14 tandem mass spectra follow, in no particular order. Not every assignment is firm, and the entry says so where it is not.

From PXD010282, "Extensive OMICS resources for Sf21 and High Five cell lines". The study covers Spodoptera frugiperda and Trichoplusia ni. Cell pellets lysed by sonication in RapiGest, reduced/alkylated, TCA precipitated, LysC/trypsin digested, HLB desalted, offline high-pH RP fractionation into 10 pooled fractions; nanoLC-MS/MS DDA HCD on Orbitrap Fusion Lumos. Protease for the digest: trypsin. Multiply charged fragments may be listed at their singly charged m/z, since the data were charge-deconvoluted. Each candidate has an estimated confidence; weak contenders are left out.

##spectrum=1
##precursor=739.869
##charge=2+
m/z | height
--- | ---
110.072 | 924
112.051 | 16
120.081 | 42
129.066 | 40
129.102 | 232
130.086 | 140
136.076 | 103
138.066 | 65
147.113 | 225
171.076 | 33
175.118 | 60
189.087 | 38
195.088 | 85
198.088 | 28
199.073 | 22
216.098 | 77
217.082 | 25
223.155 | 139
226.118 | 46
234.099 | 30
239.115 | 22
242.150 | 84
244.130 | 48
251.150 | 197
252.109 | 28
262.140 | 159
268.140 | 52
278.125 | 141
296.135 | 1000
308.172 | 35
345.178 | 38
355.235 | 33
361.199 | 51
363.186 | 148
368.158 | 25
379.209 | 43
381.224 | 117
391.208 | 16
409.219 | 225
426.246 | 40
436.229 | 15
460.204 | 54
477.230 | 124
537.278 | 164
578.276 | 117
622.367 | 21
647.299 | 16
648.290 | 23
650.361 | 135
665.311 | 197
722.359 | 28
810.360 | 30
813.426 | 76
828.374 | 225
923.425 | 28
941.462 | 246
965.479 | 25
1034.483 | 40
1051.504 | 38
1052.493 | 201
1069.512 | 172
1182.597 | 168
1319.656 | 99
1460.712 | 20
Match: TGHLQLYSTNTDK as its M+1 isotope - 99%
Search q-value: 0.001; Observed mass: 1477.723 Da (M+1 peak); Order not shown by the fragments: T1-G2
Explained peaks:
110.072 H immonium
129.102 y1-H2O
130.086 y1-NH3
136.076 Y immonium
147.113 y1
171.076 internal ST-H2O
189.087 internal ST
195.088 internal GH
198.088 internal TN-H2O
199.073 internal TD-H2O
216.098 internal TN
217.082 internal TD
223.155 internal HL-CO
242.150 internal LQ
244.130 y2-H2O
251.150 internal HL
262.140 y2
268.140 a3
278.125 b3-H2O
296.135 b3
308.172 internal GHL
345.178 y3-H2O
355.235 internal LQL
363.186 y3
379.209 internal HLQ
381.224 a4
391.208 b4-H2O
409.219 b4
436.229 internal GHLQ
460.204 y4-NH3
477.230 y4
537.278 b5
578.276 y5
622.367 a6
647.299 y6-H2O
648.290 y6-NH3
650.361 b6
665.311 y6
810.360 y7-H2O
813.426 b7
828.374 y7
941.462 y8
1051.504 y9-H2O
1052.493 y9-NH3
1069.512 y9
1182.597 y10
1319.656 y11

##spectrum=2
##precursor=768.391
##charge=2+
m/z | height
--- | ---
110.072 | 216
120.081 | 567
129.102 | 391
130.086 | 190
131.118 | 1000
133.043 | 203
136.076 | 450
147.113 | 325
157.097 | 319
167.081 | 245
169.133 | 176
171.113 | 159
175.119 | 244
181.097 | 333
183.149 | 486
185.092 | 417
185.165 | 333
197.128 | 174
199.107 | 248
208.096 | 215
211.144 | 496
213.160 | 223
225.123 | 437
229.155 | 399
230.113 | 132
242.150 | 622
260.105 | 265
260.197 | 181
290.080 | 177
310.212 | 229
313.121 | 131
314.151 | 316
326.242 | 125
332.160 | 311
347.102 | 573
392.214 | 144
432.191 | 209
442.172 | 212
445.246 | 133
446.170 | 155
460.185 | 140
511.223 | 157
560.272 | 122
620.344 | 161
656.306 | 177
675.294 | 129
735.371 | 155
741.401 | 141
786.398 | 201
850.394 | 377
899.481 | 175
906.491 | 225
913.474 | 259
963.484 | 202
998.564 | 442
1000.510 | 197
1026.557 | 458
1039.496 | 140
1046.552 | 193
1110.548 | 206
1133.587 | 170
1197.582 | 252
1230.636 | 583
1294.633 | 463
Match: LQPSFIDDM(ox)NVIK - 99%
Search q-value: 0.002; Observed mass: 1534.767 Da; Order not shown by the fragments: L1-Q2, M9-V11
Explained peaks:
120.081 F immonium
129.102 y1-H2O
130.086 y1-NH3
147.113 y1
225.123 b2-NH3
242.150 b2
260.197 y2
314.151 internal PSF-H2O
332.160 internal PSF
445.246 internal PSFI
560.272 internal PSFID
620.344 y5
675.294 internal PSFIDD
735.371 y6
786.398 y7-CH4SO
850.394 y7
899.481 y8-CH4SO
963.484 y8
1046.552 y9-CH4SO
1110.548 y9
1133.587 y10-CH4SO
1197.582 y10
1230.636 y11-CH4SO
1294.633 y11

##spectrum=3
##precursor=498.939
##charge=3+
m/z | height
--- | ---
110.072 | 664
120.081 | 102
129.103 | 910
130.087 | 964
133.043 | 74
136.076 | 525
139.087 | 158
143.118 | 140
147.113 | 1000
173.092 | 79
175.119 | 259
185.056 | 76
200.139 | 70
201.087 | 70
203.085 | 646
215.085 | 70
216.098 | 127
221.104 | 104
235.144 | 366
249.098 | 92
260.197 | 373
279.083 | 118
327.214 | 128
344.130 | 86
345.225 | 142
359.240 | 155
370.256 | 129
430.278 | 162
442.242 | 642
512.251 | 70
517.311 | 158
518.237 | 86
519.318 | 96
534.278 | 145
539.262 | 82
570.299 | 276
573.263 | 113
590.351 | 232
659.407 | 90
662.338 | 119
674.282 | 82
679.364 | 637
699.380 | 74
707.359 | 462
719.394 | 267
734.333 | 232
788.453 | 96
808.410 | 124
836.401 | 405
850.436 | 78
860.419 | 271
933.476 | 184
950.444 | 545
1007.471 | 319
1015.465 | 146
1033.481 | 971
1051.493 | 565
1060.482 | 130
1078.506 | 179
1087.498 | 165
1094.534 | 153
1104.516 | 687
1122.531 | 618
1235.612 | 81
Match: GLRN(deam)QHENTALLK - 98%
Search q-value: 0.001; Observed mass: 1493.795 Da; Order not shown by the fragments: L2-R3
Explained peaks:
110.072 H immonium
129.103 y1-H2O
130.087 y1-NH3
143.118 a2
147.113 y1
173.092 internal TA
216.098 internal NT
260.197 y2
327.214 b3
442.242 b4
570.299 b5
659.407 y6
679.364 a6
707.359 b6
719.394 y12^2
788.453 y7
808.410 a7
836.401 b7
950.444 b8
1033.481 b9-H2O
1051.493 b9
1094.534 a10
1104.516 b10-H2O
1122.531 b10
1235.612 b11

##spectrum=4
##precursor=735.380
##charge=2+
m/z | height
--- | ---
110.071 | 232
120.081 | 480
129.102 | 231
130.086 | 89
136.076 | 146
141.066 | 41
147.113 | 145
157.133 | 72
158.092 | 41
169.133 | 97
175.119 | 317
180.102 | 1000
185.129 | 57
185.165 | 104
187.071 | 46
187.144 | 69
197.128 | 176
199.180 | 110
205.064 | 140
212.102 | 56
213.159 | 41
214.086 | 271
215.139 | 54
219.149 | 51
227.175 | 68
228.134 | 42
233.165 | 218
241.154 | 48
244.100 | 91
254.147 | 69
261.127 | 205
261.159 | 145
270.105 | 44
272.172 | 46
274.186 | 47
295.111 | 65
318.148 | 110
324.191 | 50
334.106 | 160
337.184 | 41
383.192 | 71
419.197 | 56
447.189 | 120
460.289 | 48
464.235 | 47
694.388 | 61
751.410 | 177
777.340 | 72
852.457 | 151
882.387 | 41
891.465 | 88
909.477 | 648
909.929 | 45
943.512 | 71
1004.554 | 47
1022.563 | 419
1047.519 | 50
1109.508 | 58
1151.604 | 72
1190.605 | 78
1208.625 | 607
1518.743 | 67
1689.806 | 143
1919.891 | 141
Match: LM(ox)GELGTGSFSVVR as its M+1 isotope - 99%
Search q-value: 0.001; Observed mass: 1468.745 Da (M+1 peak); Order not shown by the fragments: L1-M2, S9-F10, S11-V12
Explained peaks:
120.081 F immonium
158.092 y1-NH3
175.119 y1
187.071 internal GE
197.128 b2-CH4SO
205.064 internal M(ox)G
254.147 b3-CH4SO
261.127 b2
274.186 y2
318.148 b3
334.106 internal M(ox)GE
383.192 b4-CH4SO
419.197 a4
447.189 b4
460.289 y4
694.388 y6
751.410 y7
852.457 y8
891.465 y9-H2O
909.477 y9
1004.554 y10-H2O
1022.563 y10
1151.604 y11
1190.605 y12-H2O
1208.625 y12

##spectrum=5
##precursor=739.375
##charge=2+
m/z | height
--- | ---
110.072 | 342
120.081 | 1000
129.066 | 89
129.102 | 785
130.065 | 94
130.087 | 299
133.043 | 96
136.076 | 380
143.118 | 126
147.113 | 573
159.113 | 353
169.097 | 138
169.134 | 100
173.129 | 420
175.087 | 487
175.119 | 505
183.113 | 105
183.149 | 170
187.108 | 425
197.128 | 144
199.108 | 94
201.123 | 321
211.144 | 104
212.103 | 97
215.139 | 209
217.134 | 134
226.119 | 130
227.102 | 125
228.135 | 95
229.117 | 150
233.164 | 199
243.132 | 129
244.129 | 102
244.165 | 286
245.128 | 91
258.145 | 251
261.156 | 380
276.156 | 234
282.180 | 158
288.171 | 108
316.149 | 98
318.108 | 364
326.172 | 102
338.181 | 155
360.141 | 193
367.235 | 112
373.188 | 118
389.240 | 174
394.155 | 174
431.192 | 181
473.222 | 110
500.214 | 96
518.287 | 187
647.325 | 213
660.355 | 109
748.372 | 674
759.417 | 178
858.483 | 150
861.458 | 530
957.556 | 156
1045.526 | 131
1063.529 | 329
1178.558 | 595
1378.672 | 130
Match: VSIDW(ox)LTEEIEK - 90%
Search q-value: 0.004; Protein: Probable elongation factor 1-delta isoform X1 (LOC118279562, A0A2H1WYK3); Observed mass: 1476.735 Da; Order not shown by the fragments: none
Explained peaks:
129.102 y1-H2O
130.087 y1-NH3
147.113 y1
159.113 a2
169.097 b2-H2O
187.108 b2
258.145 y2-H2O
276.156 y2
282.180 b3-H2O
316.149 internal SID
360.141 internal TEE
389.240 y3
431.192 internal IDW(ox)
473.222 internal LTEE
518.287 y4
647.325 y5
748.372 y6
861.458 y7
1045.526 y8-H2O
1063.529 y8
1178.558 y9
1378.672 y11

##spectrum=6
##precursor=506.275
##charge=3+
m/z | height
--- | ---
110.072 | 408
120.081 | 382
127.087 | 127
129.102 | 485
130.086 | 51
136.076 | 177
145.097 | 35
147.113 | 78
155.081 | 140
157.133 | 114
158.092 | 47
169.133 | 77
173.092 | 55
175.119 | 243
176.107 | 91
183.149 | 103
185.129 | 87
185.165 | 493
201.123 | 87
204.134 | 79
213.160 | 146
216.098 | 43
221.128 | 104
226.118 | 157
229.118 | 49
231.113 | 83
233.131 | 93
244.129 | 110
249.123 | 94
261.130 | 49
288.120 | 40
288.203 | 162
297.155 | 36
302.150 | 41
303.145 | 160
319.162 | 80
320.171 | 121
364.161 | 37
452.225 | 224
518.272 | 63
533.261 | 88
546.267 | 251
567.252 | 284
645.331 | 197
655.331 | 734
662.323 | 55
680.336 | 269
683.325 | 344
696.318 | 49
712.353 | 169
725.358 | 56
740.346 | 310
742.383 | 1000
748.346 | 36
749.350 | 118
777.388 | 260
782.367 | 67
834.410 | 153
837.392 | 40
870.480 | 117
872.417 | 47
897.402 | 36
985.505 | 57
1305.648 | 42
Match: VIFTADKPPNSATR - 90%
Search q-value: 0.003; Observed mass: 1515.803 Da; Order not shown by the fragments: V1-I2, F3-A5, P9-T13
Explained peaks:
120.081 F immonium
158.092 y1-NH3
175.119 y1
185.165 a2
213.160 b2
288.120 internal TAD
645.331 y6
725.358 y7-NH3
742.383 y7
870.480 y8
985.505 y9

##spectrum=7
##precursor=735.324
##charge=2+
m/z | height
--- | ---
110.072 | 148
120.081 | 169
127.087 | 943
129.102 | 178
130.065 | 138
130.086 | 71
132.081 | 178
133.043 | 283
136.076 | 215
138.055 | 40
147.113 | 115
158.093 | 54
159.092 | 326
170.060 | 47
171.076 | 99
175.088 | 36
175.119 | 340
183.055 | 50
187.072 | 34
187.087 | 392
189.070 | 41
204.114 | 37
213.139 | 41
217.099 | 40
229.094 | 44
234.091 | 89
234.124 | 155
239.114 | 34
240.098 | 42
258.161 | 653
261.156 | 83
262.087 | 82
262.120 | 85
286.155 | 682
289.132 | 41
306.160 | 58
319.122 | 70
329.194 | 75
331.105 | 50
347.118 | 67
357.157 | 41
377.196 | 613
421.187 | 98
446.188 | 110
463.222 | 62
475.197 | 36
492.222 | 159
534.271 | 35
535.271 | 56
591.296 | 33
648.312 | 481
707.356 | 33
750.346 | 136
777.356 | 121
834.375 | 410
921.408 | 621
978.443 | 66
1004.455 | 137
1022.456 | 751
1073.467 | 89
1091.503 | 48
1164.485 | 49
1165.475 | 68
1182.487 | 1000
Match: VWC(cam)TSGEGVDAMR as its M+2 isotope - 99%
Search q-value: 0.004; Observed mass: 1468.633 Da (M+2 peak); Order not shown by the fragments: V1-W2
Explained peaks:
133.043 C(cam) immonium
158.093 y1-NH3
159.092 W immonium
175.119 y1
187.072 internal GE
234.091 internal C(cam)T-CO
258.161 a2
262.087 internal C(cam)T
286.155 b2
289.132 y2-NH3
306.160 y2
319.122 internal WC(cam)-CO
347.118 internal WC(cam)
377.196 y3
446.188 b3
475.197 y4-NH3
492.222 y4
591.296 y5
648.312 y6
777.356 y7
834.375 y8
921.408 y9
1004.455 y10-H2O
1022.456 y10
1164.485 y11-H2O
1182.487 y11

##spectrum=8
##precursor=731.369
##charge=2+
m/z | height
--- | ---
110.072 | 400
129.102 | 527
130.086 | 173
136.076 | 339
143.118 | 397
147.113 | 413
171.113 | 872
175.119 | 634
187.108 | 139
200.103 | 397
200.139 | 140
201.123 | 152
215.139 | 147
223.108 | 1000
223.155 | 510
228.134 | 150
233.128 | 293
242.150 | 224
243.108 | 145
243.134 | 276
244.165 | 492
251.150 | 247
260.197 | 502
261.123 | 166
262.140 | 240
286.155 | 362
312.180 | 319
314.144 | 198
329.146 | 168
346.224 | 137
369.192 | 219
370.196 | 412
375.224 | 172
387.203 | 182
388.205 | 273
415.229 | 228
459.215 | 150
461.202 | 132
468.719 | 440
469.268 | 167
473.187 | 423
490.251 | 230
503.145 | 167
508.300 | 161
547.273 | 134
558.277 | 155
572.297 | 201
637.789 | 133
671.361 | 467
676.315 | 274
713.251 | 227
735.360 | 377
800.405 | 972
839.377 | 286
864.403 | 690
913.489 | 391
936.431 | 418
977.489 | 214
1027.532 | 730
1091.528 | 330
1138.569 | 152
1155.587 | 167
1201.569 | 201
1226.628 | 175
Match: VAAQNIEYLM(ox)HR as its M+1 isotope - 99%
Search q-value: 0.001; Observed mass: 1460.723 Da (M+1 peak); Order not shown by the fragments: V1-A2
Explained peaks:
110.072 H immonium
136.076 Y immonium
143.118 a2
171.113 b2
175.119 y1
242.150 b3
312.180 y2
314.144 internal AQN
459.215 y3
508.300 y4-CH4SO
572.297 y4
671.361 y5-CH4SO
735.360 y5
800.405 y6-CH4SO
864.403 y6
913.489 y7-CH4SO
977.489 y7
1027.532 y8-CH4SO
1091.528 y8
1155.587 y9-CH4SO
1201.569 y9-H2O
1226.628 y10-CH4SO

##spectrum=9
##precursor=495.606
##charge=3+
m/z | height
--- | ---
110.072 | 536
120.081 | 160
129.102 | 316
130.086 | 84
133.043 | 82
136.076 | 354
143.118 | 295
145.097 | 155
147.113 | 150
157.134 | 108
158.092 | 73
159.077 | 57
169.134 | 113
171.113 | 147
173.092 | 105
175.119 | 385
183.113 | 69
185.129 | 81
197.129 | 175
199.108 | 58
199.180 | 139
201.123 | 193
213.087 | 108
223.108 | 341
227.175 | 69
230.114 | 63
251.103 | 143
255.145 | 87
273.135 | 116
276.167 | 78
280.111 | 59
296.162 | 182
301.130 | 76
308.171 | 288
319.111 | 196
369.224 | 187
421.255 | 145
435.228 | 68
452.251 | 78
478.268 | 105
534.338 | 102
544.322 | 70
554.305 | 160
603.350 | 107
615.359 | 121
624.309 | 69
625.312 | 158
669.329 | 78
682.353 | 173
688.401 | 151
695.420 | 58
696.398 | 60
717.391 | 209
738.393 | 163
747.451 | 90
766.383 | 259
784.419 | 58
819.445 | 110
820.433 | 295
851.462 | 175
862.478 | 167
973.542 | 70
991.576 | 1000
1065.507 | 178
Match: VAHIPVTPDNAPPR as its M+1 isotope - 99%
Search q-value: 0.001; Observed mass: 1483.796 Da (M+1 peak); Order not shown by the fragments: V1-A2, P5-T7, N10-A11
Explained peaks:
110.072 H immonium
143.118 a2
158.092 y1-NH3
171.113 b2
175.119 y1
255.145 y2-NH3
308.171 b3
369.224 y3
421.255 b4
554.305 y5
669.329 y6
766.383 y7

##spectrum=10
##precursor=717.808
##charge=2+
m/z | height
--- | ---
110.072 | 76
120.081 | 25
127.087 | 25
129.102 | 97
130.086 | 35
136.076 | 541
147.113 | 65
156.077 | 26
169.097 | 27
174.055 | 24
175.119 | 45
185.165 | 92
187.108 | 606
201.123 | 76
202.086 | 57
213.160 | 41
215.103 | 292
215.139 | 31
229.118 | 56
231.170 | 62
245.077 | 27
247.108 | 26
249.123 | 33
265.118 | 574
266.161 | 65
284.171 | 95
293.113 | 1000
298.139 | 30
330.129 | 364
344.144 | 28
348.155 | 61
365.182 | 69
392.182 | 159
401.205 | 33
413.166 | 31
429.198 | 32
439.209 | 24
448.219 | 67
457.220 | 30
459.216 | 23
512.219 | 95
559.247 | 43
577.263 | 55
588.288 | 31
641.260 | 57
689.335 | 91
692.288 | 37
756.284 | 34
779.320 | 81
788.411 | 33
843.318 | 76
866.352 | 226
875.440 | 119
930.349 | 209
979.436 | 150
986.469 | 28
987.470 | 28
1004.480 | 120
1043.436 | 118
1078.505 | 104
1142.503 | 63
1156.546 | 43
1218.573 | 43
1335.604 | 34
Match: YEVLSSDEM(ox)W(diox)K - 90%
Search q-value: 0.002; Observed mass: 1433.601 Da; Order not shown by the fragments: Y1-E2
Explained peaks:
129.102 y1-H2O
130.086 y1-NH3
136.076 Y immonium
147.113 y1
185.165 internal VL-CO
201.123 internal LS
213.160 internal VL
229.118 internal EV
245.077 internal DE
265.118 a2
293.113 b2
348.155 y2-NH3
365.182 y2
392.182 b3
448.219 y3-CH4SO
512.219 y3
577.263 y4-CH4SO
641.260 y4
692.288 y5-CH4SO
756.284 y5
779.320 y6-CH4SO
843.318 y6
866.352 y7-CH4SO
930.349 y7
979.436 y8-CH4SO
1043.436 y8
1078.505 y9-CH4SO
1142.503 y9

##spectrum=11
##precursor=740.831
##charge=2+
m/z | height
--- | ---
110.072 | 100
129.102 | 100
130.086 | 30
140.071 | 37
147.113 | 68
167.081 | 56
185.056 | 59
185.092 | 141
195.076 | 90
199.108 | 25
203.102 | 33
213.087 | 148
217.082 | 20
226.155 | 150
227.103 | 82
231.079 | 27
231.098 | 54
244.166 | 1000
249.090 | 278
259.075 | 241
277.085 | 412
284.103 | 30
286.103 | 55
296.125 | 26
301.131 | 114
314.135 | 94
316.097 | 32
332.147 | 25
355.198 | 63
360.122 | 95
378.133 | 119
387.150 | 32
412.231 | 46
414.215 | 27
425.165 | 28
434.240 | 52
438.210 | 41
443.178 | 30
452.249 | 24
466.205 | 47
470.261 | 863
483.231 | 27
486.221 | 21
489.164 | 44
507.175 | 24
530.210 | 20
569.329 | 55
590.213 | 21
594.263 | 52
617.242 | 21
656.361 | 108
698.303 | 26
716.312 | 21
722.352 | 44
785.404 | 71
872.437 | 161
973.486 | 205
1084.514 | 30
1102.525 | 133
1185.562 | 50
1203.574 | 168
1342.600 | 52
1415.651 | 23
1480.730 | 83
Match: M(ox)ETETSESVPEPK as its M+1 isotope - 99%
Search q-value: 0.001; Observed mass: 1479.647 Da (M+1 peak); Order not shown by the fragments: M1-E2, P10-E11
Explained peaks:
129.102 y1-H2O
130.086 y1-NH3
147.113 y1
199.108 internal PE-CO
203.102 internal ET-CO
213.087 b2-CH4SO
217.082 internal SE
226.155 y2-H2O
227.103 internal PE
231.098 internal ET
244.166 y2
249.090 a2
259.075 b2-H2O
277.085 b2
314.135 b3-CH4SO
332.147 internal TET
355.198 y3-H2O
360.122 b3-H2O
378.133 b3
443.178 b4-CH4SO
452.249 y4-H2O
470.261 y4
489.164 b4-H2O
507.175 b4
569.329 y5
590.213 b5-H2O
656.361 y6
785.404 y7
872.437 y8
973.486 y9
1084.514 y10-H2O
1102.525 y10
1185.562 y11-H2O
1203.574 y11

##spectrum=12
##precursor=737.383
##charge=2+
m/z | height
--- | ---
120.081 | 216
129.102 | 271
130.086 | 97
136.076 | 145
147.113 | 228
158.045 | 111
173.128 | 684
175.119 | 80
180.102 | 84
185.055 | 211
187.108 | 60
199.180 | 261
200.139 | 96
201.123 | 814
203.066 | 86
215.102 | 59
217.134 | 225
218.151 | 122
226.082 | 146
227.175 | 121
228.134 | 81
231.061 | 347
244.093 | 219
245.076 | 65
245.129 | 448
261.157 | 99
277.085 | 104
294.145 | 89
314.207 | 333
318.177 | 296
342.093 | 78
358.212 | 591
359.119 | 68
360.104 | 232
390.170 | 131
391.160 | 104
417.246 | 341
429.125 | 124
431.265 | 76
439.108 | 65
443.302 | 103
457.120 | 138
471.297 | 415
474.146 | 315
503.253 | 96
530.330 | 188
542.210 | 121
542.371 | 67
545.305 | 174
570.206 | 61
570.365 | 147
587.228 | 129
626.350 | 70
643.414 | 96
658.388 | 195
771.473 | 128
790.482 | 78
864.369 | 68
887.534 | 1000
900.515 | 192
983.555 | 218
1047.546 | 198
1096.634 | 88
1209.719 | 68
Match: N(deam)DENIPFLLVGNK - 98%
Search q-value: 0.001; Observed mass: 1472.751 Da; Order not shown by the fragments: N1-D2
Explained peaks:
120.081 F immonium
129.102 y1-H2O
130.086 y1-NH3
147.113 y1
203.066 a2
231.061 b2
261.157 y2
318.177 y3
342.093 b3-H2O
358.212 internal IPF
359.119 internal DEN
360.104 b3
417.246 y4
457.120 b4-NH3
471.297 internal IPFL
474.146 b4
530.330 y5
570.206 b5-NH3
570.365 internal PFLLV
587.228 b5
643.414 y6
790.482 y7
887.534 y8

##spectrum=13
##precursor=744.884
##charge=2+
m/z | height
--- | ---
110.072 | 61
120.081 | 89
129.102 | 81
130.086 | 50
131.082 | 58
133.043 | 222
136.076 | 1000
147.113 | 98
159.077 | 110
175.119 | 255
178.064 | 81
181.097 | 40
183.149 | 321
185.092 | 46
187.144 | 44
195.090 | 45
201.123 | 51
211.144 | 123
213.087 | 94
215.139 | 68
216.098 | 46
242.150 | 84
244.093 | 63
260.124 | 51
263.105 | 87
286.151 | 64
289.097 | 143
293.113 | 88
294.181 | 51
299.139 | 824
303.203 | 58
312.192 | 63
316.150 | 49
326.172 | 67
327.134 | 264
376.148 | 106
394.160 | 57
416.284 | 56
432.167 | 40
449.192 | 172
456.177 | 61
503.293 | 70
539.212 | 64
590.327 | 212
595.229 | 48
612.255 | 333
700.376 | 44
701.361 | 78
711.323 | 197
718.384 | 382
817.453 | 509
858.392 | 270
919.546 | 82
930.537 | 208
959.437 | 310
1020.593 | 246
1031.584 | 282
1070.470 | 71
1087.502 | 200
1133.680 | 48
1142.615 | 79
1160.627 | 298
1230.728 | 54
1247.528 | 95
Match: YYETLVQSSIQR as its M+2 isotope - 99%
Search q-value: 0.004; Observed mass: 1487.753 Da (M+2 peak); Order not shown by the fragments: S9-Q11
Explained peaks:
136.076 Y immonium
175.119 y1
187.144 internal TL-CO
201.123 internal SI
215.139 internal TL
216.098 internal QS
242.150 internal IQ
286.151 y2-NH3
293.113 internal YE
299.139 a2
327.134 b2
376.148 internal YET-H2O
394.160 internal YET
456.177 b3
503.293 y4
539.212 b4-H2O
590.327 y5
700.376 y6-H2O
701.361 y6-NH3
718.384 y6
817.453 y7
930.537 y8
1031.584 y9
1142.615 y10-H2O
1160.627 y10

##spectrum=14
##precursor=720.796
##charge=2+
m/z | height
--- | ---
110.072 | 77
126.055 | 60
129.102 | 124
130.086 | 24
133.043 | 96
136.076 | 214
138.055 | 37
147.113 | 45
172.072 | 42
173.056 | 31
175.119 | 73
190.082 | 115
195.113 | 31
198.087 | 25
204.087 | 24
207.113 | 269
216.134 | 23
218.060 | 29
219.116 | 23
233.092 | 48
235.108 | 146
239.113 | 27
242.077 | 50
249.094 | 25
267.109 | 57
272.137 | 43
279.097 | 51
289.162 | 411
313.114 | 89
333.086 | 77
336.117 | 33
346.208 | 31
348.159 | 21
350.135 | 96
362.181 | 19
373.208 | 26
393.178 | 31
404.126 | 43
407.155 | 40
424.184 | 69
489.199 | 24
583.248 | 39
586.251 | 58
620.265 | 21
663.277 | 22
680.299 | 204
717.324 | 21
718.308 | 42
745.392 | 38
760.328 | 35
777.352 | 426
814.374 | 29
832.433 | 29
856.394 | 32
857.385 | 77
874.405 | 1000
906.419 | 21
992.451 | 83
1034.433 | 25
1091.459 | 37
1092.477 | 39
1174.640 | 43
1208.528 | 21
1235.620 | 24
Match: AYDGC(cam)PPP(ox)YDNR - 50%; anything else - 50%
Observed mass: 1439.577 Da
Explained peaks:
133.043 C(cam) immonium
136.076 Y immonium
173.056 internal DG
175.119 y1
195.113 internal PP
207.113 a2
218.060 internal GC(cam)
235.108 b2
272.137 y2-NH3
279.097 internal YD
289.162 y2
333.086 internal DGC(cam)
336.117 internal YDG
350.135 b3
407.155 b4
489.199 internal PP(ox)YD
586.251 internal PPP(ox)YD
663.277 y5-NH3
680.299 y5
760.328 y6-NH3
777.352 y6
856.394 y7-H2O
857.385 y7-NH3
874.405 y7
1034.433 y8
1091.459 y9